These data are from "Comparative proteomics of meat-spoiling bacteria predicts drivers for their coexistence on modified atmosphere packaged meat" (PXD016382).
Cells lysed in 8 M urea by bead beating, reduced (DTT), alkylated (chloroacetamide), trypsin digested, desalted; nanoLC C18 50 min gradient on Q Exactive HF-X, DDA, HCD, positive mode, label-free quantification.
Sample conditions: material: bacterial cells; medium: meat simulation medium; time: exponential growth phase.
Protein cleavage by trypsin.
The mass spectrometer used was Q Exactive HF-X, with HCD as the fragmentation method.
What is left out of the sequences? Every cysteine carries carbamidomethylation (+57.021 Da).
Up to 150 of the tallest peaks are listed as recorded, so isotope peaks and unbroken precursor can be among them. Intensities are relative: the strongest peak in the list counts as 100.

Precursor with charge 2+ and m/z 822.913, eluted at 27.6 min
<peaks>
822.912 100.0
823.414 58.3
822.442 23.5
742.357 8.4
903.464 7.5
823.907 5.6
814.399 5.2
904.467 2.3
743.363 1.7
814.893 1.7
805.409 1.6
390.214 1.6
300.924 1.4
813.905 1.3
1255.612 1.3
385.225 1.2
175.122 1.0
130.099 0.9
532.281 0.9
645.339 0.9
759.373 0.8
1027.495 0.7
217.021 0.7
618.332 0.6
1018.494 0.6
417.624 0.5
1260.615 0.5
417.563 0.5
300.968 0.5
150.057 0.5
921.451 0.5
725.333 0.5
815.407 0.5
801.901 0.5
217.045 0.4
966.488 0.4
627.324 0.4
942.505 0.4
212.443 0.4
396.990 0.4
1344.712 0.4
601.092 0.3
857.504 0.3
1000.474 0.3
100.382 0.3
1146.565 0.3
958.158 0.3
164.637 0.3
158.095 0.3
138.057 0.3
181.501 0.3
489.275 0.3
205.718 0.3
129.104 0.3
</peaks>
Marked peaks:
175.122  y1
390.214  y4
618.332  y6
903.464  y9
1018.494  y10
1146.565  y11
385.225  b3
627.324  b5
742.357  b6
1027.495  b9
1255.612  b11
158.095  y1-NH3
1000.474  y10-H2O
725.333  b6-NH3
813.905  precursor-H2O^2
814.399  precursor-NH3^2
822.912  precursor^2
743.363  b6 iso1
823.414  precursor^2 iso1
904.467  y9 iso1
Ranking:
  RVENQN[+0.9840]GVEVEASGR - 0.90
Calculated monoisotopic mass: 1643.7863 Da
Explained intensity: 80%
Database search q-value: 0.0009
Protein match: Phosphate propanoyltransferase (eutD, A0AAW9JYQ1)
Location: 16-30
Species: Carnobacterium maltaromaticum
Order not fixed by the main ion series: R1-E3, G7-E9, V10-E11, A12-G14